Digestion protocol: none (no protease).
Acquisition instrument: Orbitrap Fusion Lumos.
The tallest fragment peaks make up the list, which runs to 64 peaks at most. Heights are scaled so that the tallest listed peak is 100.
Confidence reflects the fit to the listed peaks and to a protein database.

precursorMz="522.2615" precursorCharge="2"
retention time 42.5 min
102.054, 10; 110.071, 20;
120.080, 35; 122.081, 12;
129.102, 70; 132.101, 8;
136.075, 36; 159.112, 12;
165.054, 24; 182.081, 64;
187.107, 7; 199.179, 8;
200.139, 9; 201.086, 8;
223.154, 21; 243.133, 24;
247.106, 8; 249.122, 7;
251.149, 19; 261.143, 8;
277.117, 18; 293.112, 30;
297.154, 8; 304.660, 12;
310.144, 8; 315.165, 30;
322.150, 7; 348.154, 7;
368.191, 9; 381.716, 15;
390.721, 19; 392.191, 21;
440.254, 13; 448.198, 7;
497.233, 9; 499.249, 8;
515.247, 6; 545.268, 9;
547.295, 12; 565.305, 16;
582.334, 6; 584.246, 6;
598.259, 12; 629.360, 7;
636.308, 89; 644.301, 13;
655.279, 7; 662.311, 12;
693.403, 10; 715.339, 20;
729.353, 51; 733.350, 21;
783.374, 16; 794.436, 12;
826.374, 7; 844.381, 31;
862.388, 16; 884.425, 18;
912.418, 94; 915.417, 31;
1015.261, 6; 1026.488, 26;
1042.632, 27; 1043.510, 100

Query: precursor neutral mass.
It is 1042.508 Da, since (m/z − 1.00728) × 2 gives that value.

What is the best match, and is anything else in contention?
KADPSHFEL [confident, 99%]

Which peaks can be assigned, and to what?
132.101 y1; 261.143 y2; 545.268 y4; 729.353 y6; 844.381 y7; 915.417 y8; 200.139 b2; 315.165 b3; 499.249 b5; 636.308 b6; 783.374 b7; 392.191 b7++; 912.418 b8; 243.133 y2-H2O; 826.374 y7-H2O; 297.154 b3-H2O; 310.144 b6-NH3++; 448.198 b8-NH3++; 884.425 a8; 1043.510 parent; 322.150 int PSH; 598.259 int PSHFE; 102.054 imm. E; 110.071 imm. H; 120.080 imm. F

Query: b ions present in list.
b2, b3, b5, b6, b7 and b8.

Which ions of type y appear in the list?
y1, y2, y4, y6, y7 and y8.

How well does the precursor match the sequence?
Against the calculated m/z of 522.2615, the error is +0.1 ppm.